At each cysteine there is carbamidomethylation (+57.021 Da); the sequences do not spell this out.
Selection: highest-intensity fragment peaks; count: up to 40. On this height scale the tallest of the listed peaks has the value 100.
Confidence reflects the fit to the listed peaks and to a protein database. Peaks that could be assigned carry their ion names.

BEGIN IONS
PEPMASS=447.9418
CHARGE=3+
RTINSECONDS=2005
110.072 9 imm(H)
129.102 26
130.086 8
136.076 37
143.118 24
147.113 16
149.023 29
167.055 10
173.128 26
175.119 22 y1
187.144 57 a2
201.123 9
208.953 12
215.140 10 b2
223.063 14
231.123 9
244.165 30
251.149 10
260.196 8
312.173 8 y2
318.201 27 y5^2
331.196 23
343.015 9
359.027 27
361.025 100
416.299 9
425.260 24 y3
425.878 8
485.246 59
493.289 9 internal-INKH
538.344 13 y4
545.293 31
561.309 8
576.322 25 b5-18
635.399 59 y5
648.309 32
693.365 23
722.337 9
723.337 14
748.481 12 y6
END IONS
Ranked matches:
1. TINKHLPLLHR (99%)
Modified residues: none | Molecular formula: C61H104N20O14 | Theoretical neutral mass: 1340.8041 Da | Source protein: Oligopeptidase F (BATR1942_03410, A0ABM5LV82) | Protein positions: 342-352 | Organism: Bacillus atrophaeus
Apparently also in the isolation window: NRVDYM(ox)DVSPK [z=3] - y1 147.113, y2 244.165, y3 331.196, b4 485.246, y5 545.293, b5 648.309

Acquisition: The sample was obtained from Bacillus atrophaeus ATCC 9372. Recorded for this sample: strain: ATCC 9372; material: spores; extract: SDS-PAGE single band, trypsin digest. Proteolysis: trypsin. Analysis was carried out on Q Exactive HF.